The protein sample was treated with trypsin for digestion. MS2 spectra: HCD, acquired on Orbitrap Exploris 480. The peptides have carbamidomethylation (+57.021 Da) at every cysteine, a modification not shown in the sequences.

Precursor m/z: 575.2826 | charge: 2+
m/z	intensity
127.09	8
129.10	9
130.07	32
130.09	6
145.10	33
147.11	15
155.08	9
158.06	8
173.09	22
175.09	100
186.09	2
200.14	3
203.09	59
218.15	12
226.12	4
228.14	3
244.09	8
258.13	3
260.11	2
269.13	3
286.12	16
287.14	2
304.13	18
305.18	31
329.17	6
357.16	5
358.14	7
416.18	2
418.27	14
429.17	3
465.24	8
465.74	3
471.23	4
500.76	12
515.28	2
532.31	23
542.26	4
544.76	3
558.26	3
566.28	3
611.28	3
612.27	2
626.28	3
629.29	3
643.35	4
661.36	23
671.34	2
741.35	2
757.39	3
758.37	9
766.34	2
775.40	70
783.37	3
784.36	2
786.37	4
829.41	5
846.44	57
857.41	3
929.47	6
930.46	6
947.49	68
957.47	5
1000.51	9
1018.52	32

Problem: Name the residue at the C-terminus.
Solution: Lysine, symbol K.

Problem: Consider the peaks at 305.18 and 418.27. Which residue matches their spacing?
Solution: Taking the difference yields 113.09, in agreement with leucine or isoleucine (L/I), residue mass 113.08.

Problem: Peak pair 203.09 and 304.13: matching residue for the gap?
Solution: Between the peaks lies a gap of 101.04, matching threonine (T), for which the residue mass is 101.05.

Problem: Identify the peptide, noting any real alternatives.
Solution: MATANENLSAK
Probability correct: 0.99

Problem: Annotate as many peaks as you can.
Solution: 147.11 is y1, 218.15 is y2, 305.18 is y3, 418.27 is y4, 532.31 is y5, 661.36 is y6, 775.40 is y7, 846.44 is y8, 947.49 is y9, 1018.52 is y10, 203.09 is b2, 304.13 is b3, 129.10 is y1-H2O, 130.09 is y1-NH3, 200.14 is y2-H2O, 515.28 is y5-NH3, 643.35 is y6-H2O, 757.39 is y7-H2O, 758.37 is y7-NH3, 829.41 is y8-NH3, 929.47 is y9-H2O, 930.46 is y9-NH3, 465.24 is y9-H2O(2+), 465.74 is y9-NH3(2+), 1000.51 is y10-H2O, 500.76 is y10-H2O(2+), 286.12 is b3-H2O, 357.16 is b4-H2O, 175.09 is a2, 566.28 is precursor-H2O(2+), 145.10 is AT-CO internal, 155.08 is AT-H2O internal, 173.09 is AT internal, 186.09 is AN internal, 228.14 is NL internal, 244.09 is NE internal, 269.13 is TAN-H2O internal, 287.14 is TAN internal, 358.14 is NEN internal, 416.18 is TANE internal, 429.17 is ANEN internal, 471.23 is NENL internal

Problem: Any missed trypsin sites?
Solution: None.

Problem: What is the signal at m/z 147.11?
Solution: mz=147.11; ion=y1; description=the last residue (K), charge 1+

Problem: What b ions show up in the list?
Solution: b2 and b3.